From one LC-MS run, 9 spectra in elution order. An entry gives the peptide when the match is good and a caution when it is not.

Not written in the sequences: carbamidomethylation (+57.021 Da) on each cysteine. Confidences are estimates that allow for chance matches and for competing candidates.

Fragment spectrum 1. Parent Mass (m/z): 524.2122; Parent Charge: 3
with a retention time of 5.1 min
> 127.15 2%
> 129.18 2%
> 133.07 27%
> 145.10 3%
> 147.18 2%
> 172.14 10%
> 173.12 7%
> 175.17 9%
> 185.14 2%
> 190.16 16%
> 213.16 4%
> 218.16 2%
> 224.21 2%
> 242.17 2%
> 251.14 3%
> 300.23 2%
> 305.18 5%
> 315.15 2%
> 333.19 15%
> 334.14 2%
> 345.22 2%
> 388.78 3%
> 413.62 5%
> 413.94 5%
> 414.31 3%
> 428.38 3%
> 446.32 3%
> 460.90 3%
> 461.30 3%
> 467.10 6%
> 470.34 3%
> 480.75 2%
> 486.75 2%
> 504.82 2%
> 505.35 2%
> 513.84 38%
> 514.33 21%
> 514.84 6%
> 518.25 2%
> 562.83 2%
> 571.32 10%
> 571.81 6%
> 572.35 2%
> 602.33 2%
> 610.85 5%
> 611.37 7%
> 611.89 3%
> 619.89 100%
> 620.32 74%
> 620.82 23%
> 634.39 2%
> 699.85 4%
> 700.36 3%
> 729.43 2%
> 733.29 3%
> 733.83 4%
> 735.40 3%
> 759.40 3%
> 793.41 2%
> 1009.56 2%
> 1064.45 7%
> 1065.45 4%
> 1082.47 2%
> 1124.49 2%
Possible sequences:
  DGCPDSYGTGDRDR: 99%
PTMs: only the fixed ones | Molecular formula: C60H91N21O27S | Species: Nitrosopumilus maritimus
Matched peaks:
175.17	y(1)
446.32	y(3)
388.78	y(7) 2+
470.34	y(8) 2+
513.84	y(9) 2+
571.32	y(10) 2+
619.89	y(11) 2+
699.85	y(12) 2+
333.19	b(3)
759.40	y(7)-NH3
145.10	a(2)
305.18	a(3)

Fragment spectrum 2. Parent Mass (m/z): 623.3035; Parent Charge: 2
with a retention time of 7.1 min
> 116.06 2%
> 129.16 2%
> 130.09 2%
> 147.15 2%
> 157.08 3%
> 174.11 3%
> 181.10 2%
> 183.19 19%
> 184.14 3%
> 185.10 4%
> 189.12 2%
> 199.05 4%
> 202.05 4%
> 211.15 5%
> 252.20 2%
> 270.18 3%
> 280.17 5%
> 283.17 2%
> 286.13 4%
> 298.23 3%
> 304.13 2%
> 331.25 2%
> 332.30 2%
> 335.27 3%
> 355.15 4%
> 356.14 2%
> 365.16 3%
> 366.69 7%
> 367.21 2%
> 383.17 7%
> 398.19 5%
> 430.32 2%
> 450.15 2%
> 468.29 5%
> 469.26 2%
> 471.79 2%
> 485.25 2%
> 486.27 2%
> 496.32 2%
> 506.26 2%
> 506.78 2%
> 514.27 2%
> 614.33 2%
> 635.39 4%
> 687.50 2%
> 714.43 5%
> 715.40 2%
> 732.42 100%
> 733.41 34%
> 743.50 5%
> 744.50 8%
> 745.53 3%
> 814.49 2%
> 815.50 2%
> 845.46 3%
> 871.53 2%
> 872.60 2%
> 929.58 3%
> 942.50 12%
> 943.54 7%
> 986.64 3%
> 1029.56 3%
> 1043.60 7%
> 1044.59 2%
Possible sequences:
  ESSPIPGQDSTK: 99%
PTMs: none | Molecular formula: C51H84N14O22 | Species: Nitrosopumilus maritimus
Matched peaks:
147.15	y(1)
335.27	y(3)
635.39	y(6)
732.42	y(7)
845.46	y(8)
942.50	y(9)
1029.56	y(10)
304.13	b(3)
714.43	y(7)-H2O
199.05	b(2)-H2O
286.13	b(3)-H2O
383.17	b(4)-H2O
496.32	b(5)-H2O
189.12	a(2)
486.27	a(5)
733.41	y(7) isotope
943.54	y(9) isotope

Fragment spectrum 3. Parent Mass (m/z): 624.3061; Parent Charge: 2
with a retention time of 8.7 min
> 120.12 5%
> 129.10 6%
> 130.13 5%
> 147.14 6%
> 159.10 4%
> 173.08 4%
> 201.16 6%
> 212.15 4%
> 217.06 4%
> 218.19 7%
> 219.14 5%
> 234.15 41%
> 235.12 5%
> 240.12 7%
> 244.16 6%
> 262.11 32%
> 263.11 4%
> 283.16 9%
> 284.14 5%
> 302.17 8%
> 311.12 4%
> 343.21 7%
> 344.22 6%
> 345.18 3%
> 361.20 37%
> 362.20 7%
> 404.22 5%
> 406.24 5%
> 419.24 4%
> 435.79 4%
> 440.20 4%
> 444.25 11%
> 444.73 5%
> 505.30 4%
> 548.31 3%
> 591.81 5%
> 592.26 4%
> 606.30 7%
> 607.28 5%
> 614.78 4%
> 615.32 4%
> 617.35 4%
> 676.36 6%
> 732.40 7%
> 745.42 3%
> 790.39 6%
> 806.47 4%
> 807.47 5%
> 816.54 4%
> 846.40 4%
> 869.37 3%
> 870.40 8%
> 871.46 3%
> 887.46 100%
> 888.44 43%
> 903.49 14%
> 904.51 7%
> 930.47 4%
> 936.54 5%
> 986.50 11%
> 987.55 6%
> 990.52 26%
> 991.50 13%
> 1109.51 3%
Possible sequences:
  NFVPNGAENSAK: 99%
PTMs: none | Molecular formula: C53H82N16O19 | Species: Nitrosopumilus maritimus
Matched peaks:
147.14	y(1)
218.19	y(2)
419.24	y(4)
548.31	y(5)
676.36	y(7)
790.39	y(8)
887.46	y(9)
444.25	y(9) 2+
986.50	y(10)
262.11	b(2)
361.20	b(3)
129.10	y(1)-H2O
201.16	y(2)-NH3
869.37	y(9)-H2O
870.40	y(9)-NH3
244.16	b(2)-H2O
343.21	b(3)-H2O
440.20	b(4)-H2O
234.15	a(2)
615.32	p-H2O 2+
120.12	immonium F
362.20	b(3) isotope
871.46	y(9)-NH3 isotope
888.44	y(9) isotope
987.55	y(10) isotope

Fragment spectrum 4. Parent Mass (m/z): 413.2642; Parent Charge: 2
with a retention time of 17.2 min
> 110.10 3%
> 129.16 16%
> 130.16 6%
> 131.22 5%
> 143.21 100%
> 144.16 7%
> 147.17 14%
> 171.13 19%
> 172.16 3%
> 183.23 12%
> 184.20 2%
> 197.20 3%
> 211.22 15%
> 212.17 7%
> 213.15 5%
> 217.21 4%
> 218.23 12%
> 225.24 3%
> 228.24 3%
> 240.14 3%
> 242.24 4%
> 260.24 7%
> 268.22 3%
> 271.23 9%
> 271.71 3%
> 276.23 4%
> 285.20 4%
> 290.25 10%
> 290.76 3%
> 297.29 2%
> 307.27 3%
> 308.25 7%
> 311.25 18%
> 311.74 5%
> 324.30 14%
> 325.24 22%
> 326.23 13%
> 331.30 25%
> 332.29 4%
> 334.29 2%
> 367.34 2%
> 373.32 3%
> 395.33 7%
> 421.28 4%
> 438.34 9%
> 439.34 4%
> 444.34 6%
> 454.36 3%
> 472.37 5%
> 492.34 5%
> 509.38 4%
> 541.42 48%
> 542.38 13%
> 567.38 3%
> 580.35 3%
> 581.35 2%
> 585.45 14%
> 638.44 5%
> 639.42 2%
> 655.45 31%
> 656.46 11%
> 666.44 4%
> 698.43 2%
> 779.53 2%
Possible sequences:
  GLNPILAK: 99%
PTMs: none | Molecular formula: C38H68N10O10 | Species: Nitrosopumilus maritimus
Matched peaks:
147.17	y(1)
218.23	y(2)
331.30	y(3)
444.34	y(4)
541.42	y(5)
271.23	y(5) 2+
655.45	y(6)
171.13	b(2)
285.20	b(3)
129.16	y(1)-H2O
638.44	y(6)-NH3
268.22	b(3)-NH3
143.21	a(2)
542.38	y(5) isotope
639.42	y(6)-NH3 isotope
656.46	y(6) isotope

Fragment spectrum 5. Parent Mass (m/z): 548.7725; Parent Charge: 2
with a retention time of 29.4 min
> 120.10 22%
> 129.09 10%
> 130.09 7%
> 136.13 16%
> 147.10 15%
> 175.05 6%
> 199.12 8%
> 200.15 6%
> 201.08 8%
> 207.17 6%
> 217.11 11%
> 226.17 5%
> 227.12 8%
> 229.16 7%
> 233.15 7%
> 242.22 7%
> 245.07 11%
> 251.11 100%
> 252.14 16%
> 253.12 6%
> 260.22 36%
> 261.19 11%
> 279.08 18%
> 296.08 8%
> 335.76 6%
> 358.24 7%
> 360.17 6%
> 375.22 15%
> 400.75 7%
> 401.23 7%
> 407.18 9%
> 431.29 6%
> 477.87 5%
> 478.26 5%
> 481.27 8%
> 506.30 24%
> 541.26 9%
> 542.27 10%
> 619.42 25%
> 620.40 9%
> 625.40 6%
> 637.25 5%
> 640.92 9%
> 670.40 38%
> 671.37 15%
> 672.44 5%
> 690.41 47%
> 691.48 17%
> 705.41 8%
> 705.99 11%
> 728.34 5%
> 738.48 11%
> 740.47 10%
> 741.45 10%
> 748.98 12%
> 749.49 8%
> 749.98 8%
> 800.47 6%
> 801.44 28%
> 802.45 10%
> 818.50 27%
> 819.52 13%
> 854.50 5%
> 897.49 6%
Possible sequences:
  DYQALMDLK: 99%
PTMs: none | Molecular formula: C48H77N11O16S | Species: Nitrosopumilus maritimus
Matched peaks:
147.10	y(1)
260.22	y(2)
375.22	y(3)
506.30	y(4)
619.42	y(5)
690.41	y(6)
818.50	y(7)
279.08	b(2)
407.18	b(3)
478.26	b(4)
129.09	y(1)-H2O
242.22	y(2)-H2O
358.24	y(3)-NH3
800.47	y(7)-H2O
801.44	y(7)-NH3
705.41	b(6)-NH3
251.11	a(2)
136.13	immonium Y
620.40	y(5) isotope
691.48	y(6) isotope
802.45	y(7)-NH3 isotope
819.52	y(7) isotope

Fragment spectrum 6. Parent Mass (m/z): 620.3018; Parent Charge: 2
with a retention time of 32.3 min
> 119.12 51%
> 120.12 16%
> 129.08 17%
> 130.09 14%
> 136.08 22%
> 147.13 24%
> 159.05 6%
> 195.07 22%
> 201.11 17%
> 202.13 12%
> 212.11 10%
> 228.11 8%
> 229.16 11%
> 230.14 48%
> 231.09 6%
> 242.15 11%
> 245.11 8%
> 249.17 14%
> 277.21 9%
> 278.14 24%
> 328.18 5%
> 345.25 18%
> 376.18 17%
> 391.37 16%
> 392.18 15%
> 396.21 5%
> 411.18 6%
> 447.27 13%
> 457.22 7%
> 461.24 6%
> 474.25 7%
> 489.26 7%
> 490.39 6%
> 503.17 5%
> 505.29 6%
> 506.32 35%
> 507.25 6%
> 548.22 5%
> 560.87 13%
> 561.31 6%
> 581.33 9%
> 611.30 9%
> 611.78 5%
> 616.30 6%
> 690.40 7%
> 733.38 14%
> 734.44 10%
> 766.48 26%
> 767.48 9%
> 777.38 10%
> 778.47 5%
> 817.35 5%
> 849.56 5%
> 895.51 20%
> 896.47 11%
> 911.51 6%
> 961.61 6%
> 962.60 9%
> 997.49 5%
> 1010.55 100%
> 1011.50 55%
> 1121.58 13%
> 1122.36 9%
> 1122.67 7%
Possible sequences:
  TQDEFIDIMK: 99%
PTMs: none | Molecular formula: C54H86N12O19S | Species: Nitrosopumilus maritimus
Matched peaks:
147.13	y(1)
278.14	y(2)
391.37	y(3)
506.32	y(4)
766.48	y(6)
895.51	y(7)
1010.55	y(8)
230.14	b(2)
345.25	b(3)
474.25	b(4)
734.44	b(6)
849.56	b(7)
962.60	b(8)
129.08	y(1)-H2O
489.26	y(4)-NH3
1121.58	y(9)-NH3
560.87	y(9)-H2O 2+
212.11	b(2)-H2O
328.18	b(3)-NH3
457.22	b(4)-NH3
611.30	p-H2O 2+
120.12	immonium F
507.25	y(4) isotope
767.48	y(6) isotope
896.47	y(7) isotope
1011.50	y(8) isotope

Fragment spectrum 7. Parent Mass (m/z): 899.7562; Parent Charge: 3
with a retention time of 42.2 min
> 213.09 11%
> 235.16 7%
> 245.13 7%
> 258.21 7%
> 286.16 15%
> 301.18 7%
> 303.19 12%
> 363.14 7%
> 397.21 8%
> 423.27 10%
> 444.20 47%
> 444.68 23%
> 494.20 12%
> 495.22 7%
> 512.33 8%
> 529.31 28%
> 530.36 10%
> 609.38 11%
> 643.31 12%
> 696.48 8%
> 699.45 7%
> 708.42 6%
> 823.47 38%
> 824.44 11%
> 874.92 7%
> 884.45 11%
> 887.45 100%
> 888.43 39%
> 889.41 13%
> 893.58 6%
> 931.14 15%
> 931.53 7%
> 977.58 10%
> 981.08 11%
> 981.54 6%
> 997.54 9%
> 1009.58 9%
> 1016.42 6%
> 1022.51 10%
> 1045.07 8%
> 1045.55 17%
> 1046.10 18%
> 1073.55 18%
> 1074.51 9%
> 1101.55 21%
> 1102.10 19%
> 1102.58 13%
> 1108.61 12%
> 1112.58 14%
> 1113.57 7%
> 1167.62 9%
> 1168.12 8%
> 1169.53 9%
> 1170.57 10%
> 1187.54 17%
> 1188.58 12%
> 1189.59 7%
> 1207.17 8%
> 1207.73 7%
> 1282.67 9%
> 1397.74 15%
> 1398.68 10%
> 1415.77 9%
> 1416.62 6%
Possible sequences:
  DGLPDPIADQFIDINGEPM[Oxidation]NPEQR: 99%
PTMs: oxidation on M19 | Molecular formula: C115H177N31O42S | Species: Nitrosopumilus maritimus
Matched peaks:
303.19	y(2)
529.31	y(4)
643.31	y(5)
887.45	y(7)
444.20	y(7) 2+
1016.42	y(8)
1073.55	y(9)
1187.54	y(10)
1415.77	y(12)
286.16	b(3)
708.42	b(7)
1022.51	b(10)
1169.53	b(11)
1282.67	b(12)
1397.74	b(13)
1170.57	y(10)-NH3
893.58	y(15)-H2O 2+
258.21	a(3)
530.36	y(4) isotope
888.43	y(7) isotope
1074.51	y(9) isotope
1188.58	y(10) isotope
1398.68	b(13) isotope
1416.62	y(12) isotope

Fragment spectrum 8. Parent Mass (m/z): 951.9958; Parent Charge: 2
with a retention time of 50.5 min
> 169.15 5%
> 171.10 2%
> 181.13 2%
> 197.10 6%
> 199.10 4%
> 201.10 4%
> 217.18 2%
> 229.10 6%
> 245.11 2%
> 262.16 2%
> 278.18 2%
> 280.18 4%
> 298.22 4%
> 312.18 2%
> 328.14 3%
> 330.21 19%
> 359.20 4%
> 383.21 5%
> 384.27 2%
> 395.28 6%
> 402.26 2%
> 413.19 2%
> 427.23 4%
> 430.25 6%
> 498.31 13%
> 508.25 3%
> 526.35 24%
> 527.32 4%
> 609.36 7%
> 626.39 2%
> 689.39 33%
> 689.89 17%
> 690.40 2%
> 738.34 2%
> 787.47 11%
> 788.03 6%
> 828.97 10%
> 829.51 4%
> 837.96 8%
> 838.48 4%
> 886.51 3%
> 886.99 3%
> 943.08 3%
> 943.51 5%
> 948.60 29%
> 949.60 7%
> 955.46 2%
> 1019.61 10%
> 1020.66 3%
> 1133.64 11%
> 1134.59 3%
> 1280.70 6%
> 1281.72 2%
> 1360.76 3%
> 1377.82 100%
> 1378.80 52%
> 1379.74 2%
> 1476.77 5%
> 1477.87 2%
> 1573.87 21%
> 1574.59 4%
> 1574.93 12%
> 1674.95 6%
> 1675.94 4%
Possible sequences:
  MPTPVPFNAPIESFLSR: 99%
PTMs: none | Molecular formula: C88H135N21O24S | Species: Nitrosopumilus maritimus
Matched peaks:
262.16	y(2)
609.36	y(5)
738.34	y(6)
948.60	y(8)
1019.61	y(9)
1133.64	y(10)
1280.70	y(11)
1377.82	y(12)
689.39	y(12) 2+
1476.77	y(13)
1573.87	y(14)
787.47	y(14) 2+
1674.95	y(15)
837.96	y(15) 2+
886.51	y(16) 2+
229.10	b(2)
330.21	b(3)
427.23	b(4)
526.35	b(5)
955.46	b(9)
245.11	y(2)-NH3
1360.76	y(12)-NH3
828.97	y(15)-H2O 2+
312.18	b(3)-H2O
508.25	b(5)-H2O
201.10	a(2)
498.31	a(5)
943.08	p-H2O 2+
527.32	b(5) isotope
949.60	y(8) isotope
1020.66	y(9) isotope
1134.59	y(10) isotope
1281.72	y(11) isotope
1378.80	y(12) isotope
1477.87	y(13) isotope
1675.94	y(15) isotope

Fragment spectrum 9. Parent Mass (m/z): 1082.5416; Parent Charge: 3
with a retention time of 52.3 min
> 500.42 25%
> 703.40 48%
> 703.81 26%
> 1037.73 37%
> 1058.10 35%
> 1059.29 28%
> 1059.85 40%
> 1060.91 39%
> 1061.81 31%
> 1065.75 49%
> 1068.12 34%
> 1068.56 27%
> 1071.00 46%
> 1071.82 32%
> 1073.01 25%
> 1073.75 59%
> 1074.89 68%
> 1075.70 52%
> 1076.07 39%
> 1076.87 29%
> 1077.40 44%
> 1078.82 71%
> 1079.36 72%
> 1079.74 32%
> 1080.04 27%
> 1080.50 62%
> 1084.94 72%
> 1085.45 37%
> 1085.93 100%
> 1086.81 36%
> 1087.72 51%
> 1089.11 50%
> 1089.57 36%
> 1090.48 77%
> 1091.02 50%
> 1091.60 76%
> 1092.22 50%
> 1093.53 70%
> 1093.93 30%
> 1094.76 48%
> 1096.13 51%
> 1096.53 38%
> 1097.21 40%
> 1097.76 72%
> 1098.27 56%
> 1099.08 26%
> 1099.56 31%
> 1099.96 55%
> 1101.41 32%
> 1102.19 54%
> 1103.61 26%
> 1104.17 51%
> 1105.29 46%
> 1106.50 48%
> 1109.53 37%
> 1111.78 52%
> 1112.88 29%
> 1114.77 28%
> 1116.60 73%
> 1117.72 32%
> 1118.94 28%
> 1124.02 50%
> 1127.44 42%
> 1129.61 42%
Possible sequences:
  TIAELTQIEIPESADLEEFDNAISQNNIK: 60%
Matched peaks:
703.40	y(6)
1116.60	y(10)
1124.02	y(20) 2+
1065.75	b(19) 2+
500.42	b(9) 2+ or a(5)
1117.72	y(10) isotope

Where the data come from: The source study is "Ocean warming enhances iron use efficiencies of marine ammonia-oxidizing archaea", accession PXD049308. Sample source (organism): Nitrosopumilus maritimus SCM1. The study asks how growth temperature and iron availability interact to shape iron requirements and iron use efficiency in the marine ammonia-oxidizing archaeon Nitrosopumilus maritimus SCM1. Cultures were grown at 23, 27 and 32 °C under low-iron (250 nM) and high-iron (1.25 µM) conditions, and whole-cell proteomes were compared. Recorded for this sample: strain: SCM1; material: whole cells; medium: trace metal clean medium with 1 mM ammonia. Protease for the digest: trypsin. The mass spectrometer was Orbitrap Fusion. Fragment masses are of low resolution, good to about 0.5 m/z.